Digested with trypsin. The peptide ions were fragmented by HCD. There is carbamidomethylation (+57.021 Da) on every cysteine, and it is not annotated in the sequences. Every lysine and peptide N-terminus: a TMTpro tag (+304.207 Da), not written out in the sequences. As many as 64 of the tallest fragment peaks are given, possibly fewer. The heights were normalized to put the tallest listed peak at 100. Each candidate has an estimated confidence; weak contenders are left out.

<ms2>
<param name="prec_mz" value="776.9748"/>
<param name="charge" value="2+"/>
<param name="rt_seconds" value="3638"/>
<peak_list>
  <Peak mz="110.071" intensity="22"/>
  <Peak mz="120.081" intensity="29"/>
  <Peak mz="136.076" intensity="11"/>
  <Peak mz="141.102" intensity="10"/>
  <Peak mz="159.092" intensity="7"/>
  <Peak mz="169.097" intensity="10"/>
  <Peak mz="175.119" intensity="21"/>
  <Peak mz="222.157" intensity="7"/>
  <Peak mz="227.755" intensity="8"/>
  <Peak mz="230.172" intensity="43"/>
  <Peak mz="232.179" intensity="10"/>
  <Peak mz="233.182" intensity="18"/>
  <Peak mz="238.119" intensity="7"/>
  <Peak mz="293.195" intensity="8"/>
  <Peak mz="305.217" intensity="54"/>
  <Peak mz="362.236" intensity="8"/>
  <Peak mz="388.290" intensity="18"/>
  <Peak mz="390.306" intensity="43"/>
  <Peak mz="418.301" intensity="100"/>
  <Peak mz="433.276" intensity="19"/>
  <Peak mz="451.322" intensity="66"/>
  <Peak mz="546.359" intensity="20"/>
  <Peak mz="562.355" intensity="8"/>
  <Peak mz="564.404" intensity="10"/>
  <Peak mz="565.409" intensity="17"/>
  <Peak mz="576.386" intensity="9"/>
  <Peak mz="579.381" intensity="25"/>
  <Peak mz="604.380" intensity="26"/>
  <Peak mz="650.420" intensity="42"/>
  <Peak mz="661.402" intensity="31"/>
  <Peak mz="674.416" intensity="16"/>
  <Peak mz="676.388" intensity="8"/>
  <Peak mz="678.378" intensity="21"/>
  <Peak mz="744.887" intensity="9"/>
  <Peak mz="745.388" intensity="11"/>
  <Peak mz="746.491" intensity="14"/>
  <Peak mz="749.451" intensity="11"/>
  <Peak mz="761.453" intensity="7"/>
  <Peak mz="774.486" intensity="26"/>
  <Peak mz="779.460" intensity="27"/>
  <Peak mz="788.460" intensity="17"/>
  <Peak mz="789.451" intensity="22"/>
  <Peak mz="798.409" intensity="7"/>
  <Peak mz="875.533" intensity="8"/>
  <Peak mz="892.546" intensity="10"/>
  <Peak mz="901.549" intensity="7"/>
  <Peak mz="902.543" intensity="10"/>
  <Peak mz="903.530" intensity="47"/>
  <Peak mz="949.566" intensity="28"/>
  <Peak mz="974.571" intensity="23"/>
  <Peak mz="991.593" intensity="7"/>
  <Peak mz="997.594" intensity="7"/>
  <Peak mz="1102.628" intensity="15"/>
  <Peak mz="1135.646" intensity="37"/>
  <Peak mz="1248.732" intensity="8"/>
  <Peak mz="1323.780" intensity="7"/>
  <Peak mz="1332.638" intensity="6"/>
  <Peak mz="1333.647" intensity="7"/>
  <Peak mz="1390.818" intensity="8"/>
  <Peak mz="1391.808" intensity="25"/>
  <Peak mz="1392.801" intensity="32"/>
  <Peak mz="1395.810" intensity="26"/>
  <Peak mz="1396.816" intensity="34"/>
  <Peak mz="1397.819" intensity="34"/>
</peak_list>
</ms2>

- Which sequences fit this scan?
  LWGLEAQK, 0.99

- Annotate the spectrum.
  159.092  W immonium
305.217  cleaved tag
390.306  a1+
418.301  b1+
451.322  y1+
562.355  y2-NH3+
576.386  a2+
579.381  y2+
604.380  b2+
650.420  y3+
661.402  b3+
746.491  a4+
761.453  y4-H2O+
774.486  b4+
779.460  y4+
875.533  a5+
892.546  y5+
903.530  b5+
949.566  y6+
974.571  b6+
1102.628  b7+
1135.646  y7+